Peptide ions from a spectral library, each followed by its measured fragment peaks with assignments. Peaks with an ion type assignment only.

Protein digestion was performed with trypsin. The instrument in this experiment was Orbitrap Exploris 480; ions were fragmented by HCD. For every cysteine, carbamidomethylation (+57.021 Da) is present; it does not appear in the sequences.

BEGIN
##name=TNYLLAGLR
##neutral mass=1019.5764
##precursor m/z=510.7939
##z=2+
m/z          RA           Ion
136.076      45           immonium Y
175.119      37           y1
216.098      75           b2
345.225      15           y3
379.160      30           b3
416.262      40           y4
529.347      100          y5
642.432      60           y6
805.494      87           y7
END
P(correct): 99%

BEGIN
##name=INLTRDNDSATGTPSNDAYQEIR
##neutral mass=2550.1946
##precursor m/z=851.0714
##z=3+
m/z          RA           Ion
159.076      4            SA internal
175.119      13           y1
228.134      11           b2
240.098      5            QE-H2O internal
258.108      9            QE internal
288.203      9            y2
414.161      6            PSND internal
417.245      6            y3
506.243      4            b9-H2O²⁺
515.253      5            b9²⁺
545.306      8            y4
588.270      6            y10-NH3²⁺
592.289      7            b11-H2O²⁺
596.783      65           y10²⁺
601.293      5            b11²⁺
620.797      5            b12-H2O²⁺
629.801      4            b12²⁺
647.306      7            y11²⁺
666.813      9            y12-H2O²⁺
671.325      6            b13-H2O²⁺
680.327      6            b13²⁺
708.369      13           y5
717.337      4            y13-H2O²⁺
779.406      15           y6
845.073      17           precursor-H2O³⁺
894.431      10           y7
942.468      9            b8
1008.474     13           y8
1029.497     7            b9
1072.540     5            a10
1095.504     19           y9
1100.533     23           b10
1175.537     5            y10-NH3
1192.560     100          y10
1201.586     12           b11
1258.604     9            b12
1331.656     6            a13
1341.647     6            b13-H2O
1350.630     9            y12
1359.649     30           b13
END
P(correct): 99%

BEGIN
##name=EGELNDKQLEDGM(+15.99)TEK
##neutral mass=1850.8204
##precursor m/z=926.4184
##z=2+
m/z          RA           Ion
102.055      3            a1
129.102      10           y1-H2O
130.086      3            y1-NH3
147.113      10           y1
187.071      3            b2
258.143      3            y2-H2O
276.155      5            y2
298.103      6            b3-H2O
316.114      16           b3
377.203      9            y3
411.186      3            b4-H2O
525.234      3            b5-H2O
581.259      23           y5
640.255      4            b6-H2O
658.267      6            b6
696.284      13           y6
712.319      9            y12²⁺
736.861      5            y13-CH4SO²⁺
761.328      5            y7-CH4SO
768.864      13           y13²⁺
786.362      5            b7
825.328      12           y7
829.895      4            y15-CH4SO²⁺
861.900      7            y15²⁺
874.417      6            y8-CH4SO
894.419      100          precursor-CH4SO²⁺
914.423      8            b8
917.413      75           precursor-H2O²⁺
938.413      16           y8
1002.474     5            y9-CH4SO
1027.501     6            b9
1049.453     5            y9-NH3
1066.472     13           y9
1130.574     5            y10-CH4SO
1156.548     8            b10
1194.566     10           y10
1245.596     4            y11-CH4SO
1253.557     4            b11-H2O
1271.574     14           b11
1309.595     8            y11
1359.631     3            y12-CH4SO
1423.637     10           y12
END
P(correct): 99%

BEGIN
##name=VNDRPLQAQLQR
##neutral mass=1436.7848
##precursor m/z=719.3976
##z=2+
m/z          RA           Ion
101.071      9            immonium Q
175.119      51           y1
214.118      10           b2
286.150      9            y2-NH3
399.233      7            y3-NH3
468.215      7            b4-NH3
485.246      33           b4
511.771      8            b9²⁺
555.330      100          y9²⁺
612.842      8            y10²⁺
615.357      10           y5
661.355      7            y11-NH3²⁺
710.397      12           precursor-H2O²⁺
710.888      52           precursor-NH3²⁺
743.423      9            y6
823.443      11           b7
894.478      11           b8
953.552      77           y8
1022.541     20           b9
1135.624     16           b10
1207.660     9            y10-NH3
1235.683     8            a11
1263.677     26           b11
END
P(correct): 99%